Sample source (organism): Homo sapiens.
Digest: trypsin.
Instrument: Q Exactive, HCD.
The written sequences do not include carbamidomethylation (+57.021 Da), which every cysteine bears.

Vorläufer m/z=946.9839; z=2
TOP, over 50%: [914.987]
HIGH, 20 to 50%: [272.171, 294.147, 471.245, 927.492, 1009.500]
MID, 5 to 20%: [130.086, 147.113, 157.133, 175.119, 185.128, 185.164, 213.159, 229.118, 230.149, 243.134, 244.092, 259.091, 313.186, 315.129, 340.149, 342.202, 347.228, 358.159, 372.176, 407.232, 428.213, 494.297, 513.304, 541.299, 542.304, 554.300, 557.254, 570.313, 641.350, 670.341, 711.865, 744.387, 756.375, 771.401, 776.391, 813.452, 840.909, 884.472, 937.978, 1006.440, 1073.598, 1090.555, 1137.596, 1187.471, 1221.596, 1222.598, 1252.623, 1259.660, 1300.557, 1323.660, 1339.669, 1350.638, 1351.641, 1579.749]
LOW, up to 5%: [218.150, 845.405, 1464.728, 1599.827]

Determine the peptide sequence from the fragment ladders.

Precursor m/z = 946.9839, charge = 2+, neutral mass = 1891.953 Da.

The y series is read from the C-terminus and starts from water plus a proton (19.018):
y1 147.113: +128.095 = K
y2 294.147: +147.034 = M(+15.99)
y3 407.232: +113.085 = L/I
y4 554.300: +147.068 = F
y 1009.500: +455.200 = an unresolved gap
y 1137.596: +128.096 = K
y 1252.623: +115.027 = D
y 1323.660: +71.037 = A
Intact peptide (MH+) less the final y ion: 569.30 = an unresolved gap

With a proton (1.007) as the starting point, the b ladder from the N-terminus reads:
b2 213.159: +212.152 = perhaps L/I + V (order unknown)
b3 342.202: +129.043 = E
b4 471.245: +129.043 = E
b5 570.313: +99.068 = V
b6 641.350: +71.037 = A
b7 756.375: +115.025 = D
b8 884.472: +128.097 = K
b 1339.669: +455.197 = an unresolved gap
b 1599.827: +260.158 = perhaps F + L/I (order unknown)
From the last b ion to the whole peptide (MH+ - H2O): 275.12 = perhaps F + Q, or K + M(+15.99) (order unknown)

Sequence with mass gaps: {212.152}EEVADK{455.197}FLM(+15.99)K. L is written for L/I.

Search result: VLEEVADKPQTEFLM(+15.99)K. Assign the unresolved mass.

212.152: VL, 212.152 by calculation
455.197: PQTE, 455.202 by calculation
The whole peptide comes to 1891.960 Da, against 1891.953 measured.

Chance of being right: 0.99
Interpreted peaks:
parent-CH4SO++: 914.987
y8: 1009.500
b4: 471.245
y2: 294.147
y1: 147.113
b2: 213.159
y11: 1323.660
b5: 570.313
internal EEV: 358.159
b3: 342.202
b7: 756.375
y9: 1137.596
a2: 185.164
y4: 554.300
y14++: 840.909
y10: 1252.623
b6: 641.350
y3: 407.232
b12++: 670.341
y11-CH4SO: 1259.660
y1-NH3: 130.086
parent-H2O++: 937.978
y2-CH4SO: 230.149
internal LEE: 372.176
internal EEV-H2O: 340.149
b12: 1339.669
b8: 884.472
y12++: 711.865
y13++: 776.391
y13-CH4SO++: 744.387
y9-CH4SO: 1073.598
b14: 1599.827